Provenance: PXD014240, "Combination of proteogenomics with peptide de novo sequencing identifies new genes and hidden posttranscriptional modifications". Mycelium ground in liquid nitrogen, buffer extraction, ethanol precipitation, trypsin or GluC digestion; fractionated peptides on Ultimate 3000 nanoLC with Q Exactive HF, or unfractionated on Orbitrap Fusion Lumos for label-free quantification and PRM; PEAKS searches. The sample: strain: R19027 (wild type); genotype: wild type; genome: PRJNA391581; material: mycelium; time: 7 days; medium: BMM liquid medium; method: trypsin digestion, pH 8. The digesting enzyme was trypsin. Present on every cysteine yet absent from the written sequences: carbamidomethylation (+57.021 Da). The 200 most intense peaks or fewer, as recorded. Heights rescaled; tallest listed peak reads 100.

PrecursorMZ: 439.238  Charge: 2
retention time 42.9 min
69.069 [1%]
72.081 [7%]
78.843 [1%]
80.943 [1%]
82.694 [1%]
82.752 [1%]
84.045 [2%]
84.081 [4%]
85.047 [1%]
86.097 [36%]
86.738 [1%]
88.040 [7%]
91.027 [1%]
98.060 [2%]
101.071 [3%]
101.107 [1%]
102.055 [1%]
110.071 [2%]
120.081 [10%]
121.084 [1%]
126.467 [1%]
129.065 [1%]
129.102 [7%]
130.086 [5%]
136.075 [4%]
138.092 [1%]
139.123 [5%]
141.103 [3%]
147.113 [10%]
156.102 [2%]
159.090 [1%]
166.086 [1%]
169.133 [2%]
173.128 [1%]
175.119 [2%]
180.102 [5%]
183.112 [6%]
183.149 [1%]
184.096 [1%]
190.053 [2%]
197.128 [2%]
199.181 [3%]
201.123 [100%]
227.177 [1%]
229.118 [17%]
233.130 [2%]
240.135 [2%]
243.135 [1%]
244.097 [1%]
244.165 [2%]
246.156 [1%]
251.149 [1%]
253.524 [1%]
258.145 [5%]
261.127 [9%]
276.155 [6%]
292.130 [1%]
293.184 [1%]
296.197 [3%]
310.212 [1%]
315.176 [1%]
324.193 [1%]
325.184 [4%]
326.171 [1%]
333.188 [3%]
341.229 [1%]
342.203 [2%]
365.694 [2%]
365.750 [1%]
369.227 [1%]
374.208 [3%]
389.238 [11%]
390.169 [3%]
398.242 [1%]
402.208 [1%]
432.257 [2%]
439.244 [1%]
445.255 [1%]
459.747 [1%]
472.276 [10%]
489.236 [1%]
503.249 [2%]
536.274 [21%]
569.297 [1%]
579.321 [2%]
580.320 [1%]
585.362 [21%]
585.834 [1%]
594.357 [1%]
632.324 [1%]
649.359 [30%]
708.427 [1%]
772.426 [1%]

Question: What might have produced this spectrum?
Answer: DLIM(+15.99)LEK
Confidence: high, 99%
Could also be: none

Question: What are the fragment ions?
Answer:
84.05 → immonium E-H2O
84.08 → immonium K-NH3
85.05 → immonium E-H2O isotope
86.10 → immonium L/I
88.04 → a1
101.11 → immonium K
102.06 → immonium E
129.10 → y1-H2O
130.09 → y1-NH3
147.11 → y1
199.18 → internal LI-CO
201.12 → a2
227.18 → internal LI
229.12 → b2
233.13 → internal IM(+15.99)-CO
243.14 → internal LE
258.15 → y2-H2O
261.13 → internal IM(+15.99)
276.16 → y2
293.18 → y5-CH4SO++
324.19 → b3-H2O
325.18 → y5++
342.20 → b3
374.21 → internal LIM(+15.99)
389.24 → y3
390.17 → internal M(+15.99)LE
472.28 → y4-CH4SO
489.24 → b4
503.25 → internal IM(+15.99)LE
536.27 → y4
585.36 → y5-CH4SO
649.36 → y5

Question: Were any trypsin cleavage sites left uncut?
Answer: It has none.